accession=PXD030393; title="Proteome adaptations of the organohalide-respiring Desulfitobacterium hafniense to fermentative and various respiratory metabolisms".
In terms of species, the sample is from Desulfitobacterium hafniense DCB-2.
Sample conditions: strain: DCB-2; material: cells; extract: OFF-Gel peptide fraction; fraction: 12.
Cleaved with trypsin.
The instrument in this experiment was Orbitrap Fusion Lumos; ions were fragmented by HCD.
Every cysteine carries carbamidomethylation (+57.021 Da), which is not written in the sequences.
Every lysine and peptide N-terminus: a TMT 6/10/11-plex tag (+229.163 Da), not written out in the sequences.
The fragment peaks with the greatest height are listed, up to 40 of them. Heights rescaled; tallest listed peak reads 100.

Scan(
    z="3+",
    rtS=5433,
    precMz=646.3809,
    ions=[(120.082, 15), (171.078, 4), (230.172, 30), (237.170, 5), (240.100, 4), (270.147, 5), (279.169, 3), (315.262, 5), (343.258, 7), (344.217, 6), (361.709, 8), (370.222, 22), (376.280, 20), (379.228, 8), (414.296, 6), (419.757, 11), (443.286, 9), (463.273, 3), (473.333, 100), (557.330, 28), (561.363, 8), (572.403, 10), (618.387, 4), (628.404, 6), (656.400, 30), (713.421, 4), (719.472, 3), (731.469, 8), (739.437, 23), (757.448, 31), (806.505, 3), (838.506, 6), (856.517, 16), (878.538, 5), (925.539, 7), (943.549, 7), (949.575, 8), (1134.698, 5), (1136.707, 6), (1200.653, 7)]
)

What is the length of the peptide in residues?
Residue count: 14.

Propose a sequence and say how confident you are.
NVNVTVSTSSFVPK [0.99]

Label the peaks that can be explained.
376.280 is y1+ | 473.333 is y2+ | 237.170 is y2++ | 572.403 is y3+ | 719.472 is y4+ | 806.505 is y5+ | 344.217 is b1+ | 443.286 is b2+ | 557.330 is b3+ | 656.400 is b4+ | 757.448 is b5+ | 856.517 is b6+ | 943.549 is b7+ | 739.437 is b5-H2O+ | 838.506 is b6-H2O+ | 925.539 is b7-H2O+ | 1200.653 is b10-H2O+ | 628.404 is a4+ | 120.082 is imm. F | 230.172 is tag ion

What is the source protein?
Radical SAM domain protein (Dhaf_4341, B8FUS6), residues 447 to 460.

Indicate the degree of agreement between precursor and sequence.
Computed m/z 646.3751, giving +8.9 ppm error.